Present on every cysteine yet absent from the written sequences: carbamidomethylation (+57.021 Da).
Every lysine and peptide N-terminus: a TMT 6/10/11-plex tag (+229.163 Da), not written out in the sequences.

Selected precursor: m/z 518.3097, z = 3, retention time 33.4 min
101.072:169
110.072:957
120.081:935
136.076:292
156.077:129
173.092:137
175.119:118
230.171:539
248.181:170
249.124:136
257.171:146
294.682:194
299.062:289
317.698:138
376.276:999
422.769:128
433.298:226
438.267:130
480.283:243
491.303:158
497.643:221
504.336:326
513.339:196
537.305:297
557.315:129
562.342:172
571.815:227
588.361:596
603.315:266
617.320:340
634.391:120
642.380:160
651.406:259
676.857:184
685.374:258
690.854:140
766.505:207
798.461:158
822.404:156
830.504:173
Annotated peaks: y1 +K 376.28; y2 +H 513.34; y2++ 257.17; y3 +E 642.38; b3 +TPE 557.32; b4 +Q 685.37; b5 +L 798.46; imm Q 101.07; imm H 110.07; intact tag 230.17
Proposed peptides:
1. TPEQLLEHK: confident, 99%
Calculated monoisotopic mass: 1551.9026 Da
Precursor error: +3.0 ppm
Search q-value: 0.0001
Neutral mass: 1551.907 Da

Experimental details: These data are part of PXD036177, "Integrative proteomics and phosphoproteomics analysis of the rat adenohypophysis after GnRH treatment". The material is from Rattus norvegicus. Experimental condition: material: adenohypophysis; multiplexed conditions: negative control and GnRH (gonadorelin) treated. Digestion: trypsin. Acquisition details: instrument Q Exactive HF, fragmentation HCD.